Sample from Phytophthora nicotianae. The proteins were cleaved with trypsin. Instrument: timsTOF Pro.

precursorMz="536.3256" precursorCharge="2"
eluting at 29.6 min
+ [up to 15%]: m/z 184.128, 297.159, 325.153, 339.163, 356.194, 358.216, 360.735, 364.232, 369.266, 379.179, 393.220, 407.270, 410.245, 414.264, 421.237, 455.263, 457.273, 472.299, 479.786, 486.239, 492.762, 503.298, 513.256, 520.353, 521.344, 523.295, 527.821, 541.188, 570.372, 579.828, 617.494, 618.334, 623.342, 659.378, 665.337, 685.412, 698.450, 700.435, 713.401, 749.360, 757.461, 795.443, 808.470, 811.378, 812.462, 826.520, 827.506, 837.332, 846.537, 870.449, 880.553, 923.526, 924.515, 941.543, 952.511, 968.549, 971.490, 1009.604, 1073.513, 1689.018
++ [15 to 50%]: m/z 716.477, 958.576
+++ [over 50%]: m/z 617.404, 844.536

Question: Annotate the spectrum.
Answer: y3 +FIK 407.270; y4 +I 520.353; y5 +P 617.404; y6 +V 716.477; y7 +Q 844.536; y8 +N 958.576; y8(2+) 479.786; b3 +INQ 356.194; b4 +V 455.263; b7 +PIF 812.462; y7-17 827.506; y8-17 941.543; b3-17 339.163; b7-17 795.443; precursor-17(2+) 527.821; internal PIF 358.216

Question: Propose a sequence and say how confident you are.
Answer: INQVPIFIK [good]

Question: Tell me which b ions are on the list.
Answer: b3, b4 and b7.